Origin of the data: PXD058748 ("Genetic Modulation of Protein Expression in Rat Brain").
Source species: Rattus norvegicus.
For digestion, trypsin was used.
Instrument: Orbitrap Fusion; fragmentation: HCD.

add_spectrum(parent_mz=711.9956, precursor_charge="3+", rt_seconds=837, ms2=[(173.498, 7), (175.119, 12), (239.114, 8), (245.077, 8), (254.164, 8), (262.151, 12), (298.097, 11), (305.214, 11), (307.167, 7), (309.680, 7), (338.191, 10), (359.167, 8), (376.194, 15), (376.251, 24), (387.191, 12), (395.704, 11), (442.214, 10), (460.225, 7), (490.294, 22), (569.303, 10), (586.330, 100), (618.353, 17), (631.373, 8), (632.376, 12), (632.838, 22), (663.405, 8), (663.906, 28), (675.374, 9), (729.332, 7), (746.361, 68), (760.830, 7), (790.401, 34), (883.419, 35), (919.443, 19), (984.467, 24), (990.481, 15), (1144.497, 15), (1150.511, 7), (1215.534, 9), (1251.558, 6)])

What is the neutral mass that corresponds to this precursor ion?
2132.965 Da. Working: subtract the proton mass 1.00728 from the m/z, then multiply by 3.

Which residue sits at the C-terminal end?
R (arginine).

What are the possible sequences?
- [TMTpro]-ANQGDEAC[Carbamidomethyl]THC[Carbamidomethyl]PINSR, 99%

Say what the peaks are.
175.12 is y1 | 262.15 is y2 | 376.19 is y3 | 586.33 is y5 | 746.36 is y6 | 883.42 is y7 | 442.21 is y7++ | 984.47 is y8 | 1144.50 is y9 | 1215.53 is y10 | 376.25 is b1 | 490.29 is b2 | 618.35 is b3 | 675.37 is b4 | 790.40 is b5 | 919.44 is b6 | 990.48 is b7 | 1150.51 is b8 | 1251.56 is b9 | 359.17 is y3-NH3 | 569.30 is y5-NH3 | 729.33 is y6-NH3 | 239.11 is TH internal | 245.08 is DE internal | 298.10 is HC[Carbamidomethyl] internal | 305.21 is intact tag